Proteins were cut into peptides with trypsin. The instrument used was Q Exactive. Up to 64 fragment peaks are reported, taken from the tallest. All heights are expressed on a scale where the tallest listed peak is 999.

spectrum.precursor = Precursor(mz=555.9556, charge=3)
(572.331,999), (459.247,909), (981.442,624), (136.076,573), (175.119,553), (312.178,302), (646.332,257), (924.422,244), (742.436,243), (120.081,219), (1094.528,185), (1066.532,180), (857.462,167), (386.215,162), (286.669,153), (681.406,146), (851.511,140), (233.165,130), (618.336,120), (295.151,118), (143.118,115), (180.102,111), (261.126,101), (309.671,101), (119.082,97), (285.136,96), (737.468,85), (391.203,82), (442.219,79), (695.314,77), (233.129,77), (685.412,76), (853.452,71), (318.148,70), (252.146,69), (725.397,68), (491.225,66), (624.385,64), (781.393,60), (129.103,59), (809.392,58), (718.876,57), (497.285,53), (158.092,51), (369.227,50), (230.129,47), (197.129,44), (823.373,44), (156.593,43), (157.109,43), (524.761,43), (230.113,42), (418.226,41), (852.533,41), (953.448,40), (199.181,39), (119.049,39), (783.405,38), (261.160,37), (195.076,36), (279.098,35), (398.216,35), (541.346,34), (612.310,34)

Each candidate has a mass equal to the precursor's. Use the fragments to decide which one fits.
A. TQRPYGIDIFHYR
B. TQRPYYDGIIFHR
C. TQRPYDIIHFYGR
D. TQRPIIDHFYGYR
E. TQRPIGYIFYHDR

B

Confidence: 0.99
Peak identities:
m/z 120.081: immonium F
m/z 136.076: immonium Y
m/z 156.593: y2^2
m/z 157.109: y1-H2O
m/z 158.092: y1-NH3
m/z 175.119: y1
m/z 230.113: b2
m/z 230.129: y3^2
m/z 233.129: b4-H2O^2
m/z 233.165: internal-IF-CO
m/z 261.126: internal-PY
m/z 261.160: internal-IF
m/z 279.098: internal-YD
m/z 285.136: internal-FH
m/z 286.669: y4^2
m/z 295.151: y2-NH3
m/z 312.178: y2
m/z 386.215: b3
m/z 398.216: internal-IFH
m/z 442.219: y3-NH3
m/z 459.247: y3
m/z 491.225: b8^2
m/z 572.331: y4
m/z 618.336: a5
m/z 646.332: b5
m/z 685.412: y5
m/z 718.876: y11^2
m/z 742.436: y6
m/z 809.392: b6
m/z 857.462: y7
m/z 924.422: b7
m/z 953.448: a8
m/z 981.442: b8
m/z 1066.532: a9
m/z 1094.528: b9